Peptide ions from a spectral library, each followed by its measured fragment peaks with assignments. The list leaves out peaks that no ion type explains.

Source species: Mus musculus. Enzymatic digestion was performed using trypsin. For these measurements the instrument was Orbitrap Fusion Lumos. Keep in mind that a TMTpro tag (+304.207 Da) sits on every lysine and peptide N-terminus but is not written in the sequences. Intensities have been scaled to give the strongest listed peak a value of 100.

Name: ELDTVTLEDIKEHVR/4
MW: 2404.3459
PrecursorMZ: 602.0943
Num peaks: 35
110.071 5 immonium H
173.128 6 int. TV-CO
175.118 14 y1
187.143 16 int. TL-CO
201.123 5 int. TV
215.138 8 int. TL
229.117 3 int. LD
274.187 6 y2
305.214 9 whole tag
406.261 3 a1
411.245 11 y3
434.256 37 b1
529.329 3 b2-H2O
540.288 6 y4
547.340 29 b2
662.367 87 b3
735.419 7 a4
745.403 48 b4-H2O
763.414 5 b4
790.461 2 int. EDIK
834.488 4 a5
844.470 8 b5-H2O
862.481 15 b5
945.518 18 b6-H2O
963.529 14 b6
972.588 11 y5
1085.673 22 y6
1200.699 29 y7
1311.730 8 y8-H2O
1329.740 67 y8
1442.824 49 y9
1543.872 100 y10
1625.928 2 y11-NH3
1642.940 11 y11
1743.995 4 y12
Posterior probability: 99%

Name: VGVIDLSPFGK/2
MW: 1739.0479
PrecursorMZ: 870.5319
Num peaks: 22
305.214 30 whole tag
376.288 28 a1
404.283 66 b1
451.320 27 y1
461.305 34 b2
508.343 30 y2
532.379 18 a3
560.373 46 b3
673.457 22 b4
752.463 100 y4
788.484 67 b5
839.495 34 y5
873.569 6 a6
901.567 20 b6
952.578 29 y6
960.601 9 a7
970.591 8 b7-H2O
988.600 33 b7
1067.611 18 y7
1180.686 9 y8
1232.722 6 b9
1336.783 17 y10
Posterior probability: 99%

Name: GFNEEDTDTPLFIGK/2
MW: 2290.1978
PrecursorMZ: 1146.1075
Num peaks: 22
211.144 13 int. PL
305.214 16 whole tag
358.213 11 int. PLF
362.236 10 b1
451.320 33 y1
508.342 100 y2
509.304 19 b2
621.426 28 y3
623.348 23 b3
752.392 20 b4
768.497 29 y4
881.434 24 b5
978.630 59 y6
996.460 47 b6
1079.675 26 y7
1097.511 10 b7
1212.536 76 b8
1285.596 9 a9
1295.571 19 b9-H2O
1313.581 37 b9
1523.716 17 b11
1783.862 14 b13
Posterior probability: 99%

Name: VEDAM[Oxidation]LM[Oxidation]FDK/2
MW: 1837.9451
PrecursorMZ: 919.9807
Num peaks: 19
305.215 68 whole tag
376.289 39 a1
404.283 55 b1
451.320 100 y1
533.326 27 b2
566.347 28 y2
620.358 14 a3
648.353 74 b3
713.416 29 y3
719.390 29 b4
796.453 31 y4-CH4SO
802.426 28 b5-CH4SO
866.423 18 b5
909.538 15 y5-CH4SO
915.512 29 b6-CH4SO
979.512 14 b6
1062.548 9 b7-CH4SO
1127.607 10 y7-CH4SO
1324.643 11 b9-CH4SO
Posterior probability: 99%

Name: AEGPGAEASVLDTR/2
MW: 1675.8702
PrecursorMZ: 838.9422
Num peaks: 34
158.092 2 y1-NH3
175.118 10 y1
259.139 4 y2-NH3
276.166 100 y2
305.214 7 whole tag
348.256 5 a1
355.160 2 int. PGAE
374.166 2 y3-NH3
376.251 15 b1
391.193 2 y3
477.298 4 a2
487.250 2 y4-NH3
504.277 2 y4
505.293 17 b2
562.314 8 b3
690.376 4 y6
716.388 4 b5
759.432 2 a6
761.413 11 y7
787.425 7 b6
890.455 2 y8
916.467 6 b7
961.494 3 y9
987.502 5 b8
1018.511 2 y10
1056.523 3 b9-H2O
1074.538 4 b9
1115.563 8 y11
1154.577 2 y12-H2O
1172.586 21 y12
1283.618 2 y13-H2O
1301.632 8 y13
1383.709 2 b12-H2O
1401.711 13 b12
Posterior probability: 99%

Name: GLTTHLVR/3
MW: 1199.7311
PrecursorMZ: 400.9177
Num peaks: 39
110.071 90 immonium H
111.073 5 immonium H M+1
112.087 4 immonium R-NH3
158.092 11 y1-NH3
175.119 64 y1
185.165 13 int. LV-CO
211.119 3 int. TH-CO
213.160 8 int. LV
221.103 3 int. TH-H2O
223.155 17 int. HL-CO
239.114 15 int. TH
251.150 23 int. HL
257.161 9 y2-NH3
274.187 32 y2
305.214 7 whole tag
334.187 3 int. THL-H2O
334.241 5 a1
340.162 6 int. TTH
350.218 4 int. HLV
352.198 9 int. THL
362.236 100 b1
370.245 8 y3-NH3
387.271 83 y3
447.325 31 a2
453.245 4 int. LTTH
475.319 55 b2
507.303 10 y4-NH3
524.330 89 y4
548.372 6 a3
558.357 26 b3-H2O
576.367 26 b3
607.367 4 y5-H2O
625.377 34 y5
649.420 4 a4
659.404 13 b4-H2O
677.414 12 b4
708.414 2 y6-H2O
726.424 23 y6
839.507 7 y7
Posterior probability: 99%